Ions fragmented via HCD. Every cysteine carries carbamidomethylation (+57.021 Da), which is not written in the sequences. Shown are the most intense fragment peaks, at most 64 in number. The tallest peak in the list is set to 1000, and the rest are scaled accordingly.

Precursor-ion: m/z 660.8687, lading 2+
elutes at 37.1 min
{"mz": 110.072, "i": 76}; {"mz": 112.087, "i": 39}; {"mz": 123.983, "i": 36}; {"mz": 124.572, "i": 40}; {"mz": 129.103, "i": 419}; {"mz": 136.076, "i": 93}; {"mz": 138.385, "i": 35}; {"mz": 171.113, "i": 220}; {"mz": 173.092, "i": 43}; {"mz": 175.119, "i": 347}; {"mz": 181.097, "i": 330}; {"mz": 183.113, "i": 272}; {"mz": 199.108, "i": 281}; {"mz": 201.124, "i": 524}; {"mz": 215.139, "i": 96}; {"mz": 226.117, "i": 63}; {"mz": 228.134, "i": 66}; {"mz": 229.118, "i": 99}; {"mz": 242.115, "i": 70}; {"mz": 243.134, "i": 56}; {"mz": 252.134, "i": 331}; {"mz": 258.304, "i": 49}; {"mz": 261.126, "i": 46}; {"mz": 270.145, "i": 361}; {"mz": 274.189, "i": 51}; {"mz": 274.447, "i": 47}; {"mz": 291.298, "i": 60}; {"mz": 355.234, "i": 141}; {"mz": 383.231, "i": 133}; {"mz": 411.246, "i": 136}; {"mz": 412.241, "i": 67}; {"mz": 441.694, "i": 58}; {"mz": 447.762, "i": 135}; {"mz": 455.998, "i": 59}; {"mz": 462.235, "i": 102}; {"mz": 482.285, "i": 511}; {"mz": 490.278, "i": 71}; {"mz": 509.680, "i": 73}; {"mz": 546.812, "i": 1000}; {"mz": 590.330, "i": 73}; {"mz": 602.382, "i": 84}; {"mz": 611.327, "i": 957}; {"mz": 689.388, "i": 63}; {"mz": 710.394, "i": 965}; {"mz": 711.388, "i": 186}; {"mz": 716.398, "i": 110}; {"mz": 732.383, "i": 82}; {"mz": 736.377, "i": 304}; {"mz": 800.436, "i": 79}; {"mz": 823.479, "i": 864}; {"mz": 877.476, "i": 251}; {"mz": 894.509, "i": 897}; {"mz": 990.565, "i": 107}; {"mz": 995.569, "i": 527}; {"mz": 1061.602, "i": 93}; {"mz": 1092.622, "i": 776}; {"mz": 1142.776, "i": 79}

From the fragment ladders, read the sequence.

With a charge of 2+, the precursor at m/z 660.8687 amounts to 1319.723 Da as a neutral molecule.

y series read C-terminus first; origin at water plus a proton (19.018):
y1 175.119: +156.101 = R
y2 274.189: +99.070 = V
y3 411.246: +137.057 = H
y4 482.285: +71.039 = A
y5 611.327: +129.042 = E
y6 710.394: +99.067 = V
y7 823.479: +113.085 = L/I
y8 894.509: +71.030 = A
y9 995.569: +101.060 = T
y10 1092.622: +97.053 = P
Step from the last y ion to MH+: 228.11 = a gap, perhaps D + L/I, or E + V, or M + P

What the steps support is <228.11>PTALVEAHVR; they leave the rest open. Mass does not tell L from I, so L stands for either.

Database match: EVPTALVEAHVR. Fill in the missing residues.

228.11 Da is EV, whose residues add up to 228.111.
The peptide's calculated mass is 1319.720 Da.

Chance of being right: 99%
Identified fragments: y10++ (546.812), y6 (710.394), y5 (611.327), y8 (894.509), y7 (823.479), y10 (1092.622), y9 (995.569), a2 (201.124), y4 (482.285), PTA internal (270.145), y1 (175.119), PTA-H2O internal (252.134), PT-H2O internal (181.097), PT internal (199.108), PT-CO internal (171.113), y3 (411.246), y8++ (447.762), PTAL internal (383.231), b2 (229.118), H immonium (110.072), y7++ (412.241), y2 (274.189), TA internal (173.092), R-NH3 immonium (112.087)